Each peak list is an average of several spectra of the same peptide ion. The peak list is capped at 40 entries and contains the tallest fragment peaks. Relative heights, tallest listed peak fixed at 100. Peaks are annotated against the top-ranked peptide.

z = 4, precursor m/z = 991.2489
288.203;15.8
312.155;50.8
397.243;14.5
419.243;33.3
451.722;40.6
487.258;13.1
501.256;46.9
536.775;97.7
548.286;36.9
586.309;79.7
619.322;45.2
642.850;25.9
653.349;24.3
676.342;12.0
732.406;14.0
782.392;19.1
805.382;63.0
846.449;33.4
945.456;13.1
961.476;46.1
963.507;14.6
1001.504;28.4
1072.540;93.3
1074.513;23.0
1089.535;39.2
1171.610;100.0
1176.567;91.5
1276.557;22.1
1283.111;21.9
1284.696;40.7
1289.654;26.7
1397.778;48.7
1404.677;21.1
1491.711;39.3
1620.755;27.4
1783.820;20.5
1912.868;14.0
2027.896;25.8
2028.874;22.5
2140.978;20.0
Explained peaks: {"288.20": "y2+", "419.24": "y3+", "548.29": "y4+", "619.32": "y5+", "732.41": "y6+", "846.45": "y7+", "961.48": "y8+", "1089.54": "y9+", "1176.57": "y10+", "1289.65": "y11+", "1404.68": "y12+", "1491.71": "y13+", "1620.76": "y14+", "1783.82": "y15+", "1912.87": "y16+", "2027.90": "y17+", "2140.98": "y18+", "1283.11": "y22++", "676.34": "b7+", "805.38": "b8+", "451.72": "b9++", "1001.50": "b10+", "501.26": "b10++", "1072.54": "b11+", "536.78": "b11++", "1171.61": "b12+", "586.31": "b12++", "1284.70": "b13+", "642.85": "b13++", "1397.78": "b14+", "312.16": "internal PDV", "653.35": "internal PDVILD", "2028.87": "y17+ 13C"}
Candidates:
- AHPVVGDEPVAVILPDVILDEYESDLSQDNLAEMIR (confidence 99%)
Mods: none
Calculated monoisotopic mass: 3960.9667 Da
Explained intensity: 92%
Residues whose order the peaks leave open: A1-D7, P15-I18, I35-R36

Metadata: The sample is from Escherichia coli. Fragmentation used: HCD.